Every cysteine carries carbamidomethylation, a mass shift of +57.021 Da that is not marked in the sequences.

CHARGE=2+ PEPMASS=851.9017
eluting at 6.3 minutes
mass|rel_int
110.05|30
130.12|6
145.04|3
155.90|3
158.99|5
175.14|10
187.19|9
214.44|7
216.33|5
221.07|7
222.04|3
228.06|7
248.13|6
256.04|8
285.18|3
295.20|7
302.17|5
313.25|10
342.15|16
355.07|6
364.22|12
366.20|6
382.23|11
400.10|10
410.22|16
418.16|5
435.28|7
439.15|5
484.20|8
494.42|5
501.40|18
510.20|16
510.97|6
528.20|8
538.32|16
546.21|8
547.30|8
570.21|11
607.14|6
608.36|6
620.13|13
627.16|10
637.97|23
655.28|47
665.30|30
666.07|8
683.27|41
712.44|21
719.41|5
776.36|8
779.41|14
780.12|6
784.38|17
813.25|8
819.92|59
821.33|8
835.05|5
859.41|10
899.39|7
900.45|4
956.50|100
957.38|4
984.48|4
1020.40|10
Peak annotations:
175.14: y1
501.40: y4
719.41: y6
776.36: y7
1020.40: y9
145.04: b2
418.16: b5
546.21: b6
683.27: b7
984.48: b10
313.25: b4-H2O
400.10: b5-H2O
528.20: b6-H2O
665.30: b7-H2O
655.28: a7
899.39: a9
110.05: H immonium
Best candidate: SGEGSQHPFGAM[Oxidation]NIVR, 99%
PTMs: oxidation on M12
Molecular formula: C71H111N23O24S
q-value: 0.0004

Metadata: Spectral libraries for DIA and PRM assays of viral proteins were also generated. Cell lysates digested, fractionated, analysed by LC-MS/MS on an Orbitrap Fusion Lumos. The protease here was trypsin. Data acquired on Orbitrap Fusion Lumos. Fragment masses are of low resolution, good to about 0.5 m/z.